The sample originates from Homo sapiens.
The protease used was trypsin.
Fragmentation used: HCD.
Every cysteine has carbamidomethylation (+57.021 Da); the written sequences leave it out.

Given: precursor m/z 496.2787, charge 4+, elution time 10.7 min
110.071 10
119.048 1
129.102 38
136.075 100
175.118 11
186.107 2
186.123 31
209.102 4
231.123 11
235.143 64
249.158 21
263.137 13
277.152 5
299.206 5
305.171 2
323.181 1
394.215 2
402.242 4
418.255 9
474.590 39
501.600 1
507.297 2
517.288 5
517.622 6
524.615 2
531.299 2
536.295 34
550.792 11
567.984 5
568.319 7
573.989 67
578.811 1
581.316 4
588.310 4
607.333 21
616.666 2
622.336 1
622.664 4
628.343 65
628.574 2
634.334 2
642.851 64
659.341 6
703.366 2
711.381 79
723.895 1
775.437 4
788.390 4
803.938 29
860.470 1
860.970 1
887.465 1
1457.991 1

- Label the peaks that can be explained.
  175.118 is y1, 402.242 is y3, 588.310 is y5, 659.341 is y6, 788.390 is y7, 550.792 is y10++, 607.333 is y11++, 642.851 is y12++, 711.381 is y13++, 474.590 is y13+++, 517.288 is y14+++, 803.938 is y15++, 536.295 is y15+++, 573.989 is y16+++, 628.343 is y17+++, 263.137 is b2, 634.334 is y12-NH3++, 235.143 is a2, 186.123 is GK internal, 209.102 is HA internal, 249.158 is YL-CO internal, 277.152 is YL internal, 299.206 is LGK internal, 323.181 is GKH internal, 394.215 is GKHA internal, 110.071 is immonium H, 136.075 is immonium Y, 517.622 is y14+++ M+1

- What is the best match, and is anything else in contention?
  VYLGKHALGRVEAGEQVR, near certain, 99%

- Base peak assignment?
  The signal at m/z 136.075 is annotated immonium Y: the immonium ion of tyrosine.

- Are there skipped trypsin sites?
  Yes, 2; the enzyme did not cut after K5 and R10.

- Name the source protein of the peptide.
  Kallikrein-13 (KLK13, Q9UKR3), residues 84 to 101.

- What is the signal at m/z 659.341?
  What appears at m/z 659.341 is y6, namely the last 6 residues (AGEQVR), charge 1+.